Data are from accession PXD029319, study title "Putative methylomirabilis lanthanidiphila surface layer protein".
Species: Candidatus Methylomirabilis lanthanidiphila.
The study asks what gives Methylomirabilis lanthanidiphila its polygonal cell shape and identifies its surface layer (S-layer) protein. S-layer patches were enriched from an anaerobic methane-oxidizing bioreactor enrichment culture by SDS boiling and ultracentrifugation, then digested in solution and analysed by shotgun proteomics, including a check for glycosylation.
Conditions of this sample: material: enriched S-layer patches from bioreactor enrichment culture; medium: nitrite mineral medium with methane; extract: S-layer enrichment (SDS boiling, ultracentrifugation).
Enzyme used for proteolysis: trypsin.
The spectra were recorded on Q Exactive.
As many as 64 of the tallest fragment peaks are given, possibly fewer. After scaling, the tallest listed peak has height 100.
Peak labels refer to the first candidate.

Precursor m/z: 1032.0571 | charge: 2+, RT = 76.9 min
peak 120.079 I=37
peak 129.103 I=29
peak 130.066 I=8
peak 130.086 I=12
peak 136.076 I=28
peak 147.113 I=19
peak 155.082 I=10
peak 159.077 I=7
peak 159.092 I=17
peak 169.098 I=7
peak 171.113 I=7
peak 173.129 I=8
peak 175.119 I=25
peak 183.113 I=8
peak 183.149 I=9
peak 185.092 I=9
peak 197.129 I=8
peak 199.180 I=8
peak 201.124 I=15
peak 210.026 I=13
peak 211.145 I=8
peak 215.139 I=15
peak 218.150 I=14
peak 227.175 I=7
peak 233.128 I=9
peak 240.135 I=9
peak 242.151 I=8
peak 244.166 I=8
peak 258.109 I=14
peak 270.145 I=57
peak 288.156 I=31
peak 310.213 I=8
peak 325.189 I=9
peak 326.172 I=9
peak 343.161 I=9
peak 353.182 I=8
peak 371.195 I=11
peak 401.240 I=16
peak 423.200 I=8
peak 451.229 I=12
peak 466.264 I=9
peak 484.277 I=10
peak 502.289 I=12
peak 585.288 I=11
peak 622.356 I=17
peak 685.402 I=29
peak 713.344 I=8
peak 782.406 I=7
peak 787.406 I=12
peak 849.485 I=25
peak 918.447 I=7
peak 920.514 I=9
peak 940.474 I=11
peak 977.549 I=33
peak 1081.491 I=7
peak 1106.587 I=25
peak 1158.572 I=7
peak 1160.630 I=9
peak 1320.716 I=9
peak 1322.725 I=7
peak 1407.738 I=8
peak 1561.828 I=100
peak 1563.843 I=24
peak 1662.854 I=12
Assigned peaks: y1 +K 147.113, y2 +A 218.150, y6 622.356, y9 +GAV 849.485, y10 +A 920.514, y11 +G 977.549, y12 +E 1106.587, y14 +TL 1320.716, y15 +S 1407.738, y17 +PG 1561.828, y18 +T 1662.854, b3 +SSL 288.156, b4 +L 401.240, b5 +T 502.289, y1-H2O 129.103, y1-NH3 130.086, y2-NH3 201.124, b3-H2O 270.145, b5-H2O 484.277, int PG 155.082, int AV 171.113, int LT-H2O 197.129, int LL-CO 199.180, int LT 215.139, int LL 227.175, int EGA 258.109, int TPGS 343.161, int LEGA 371.195, int PGSTLE 585.288, imm. F 120.079
Leading candidate: SSLLTPGSTLEGAGAVSGFLAK
Confidence in the match: near certain, 99%
Precursor mass error: +2.4 ppm
Explained intensity: 61%
Cleavages seen: 12 of 21
Precursor neutral mass: 2062.100 Da
Cleavage: one end was not made by the enzyme
Order taken from the database: S1-L3, P6-G7, T9-L10, G14-V16, S17-L20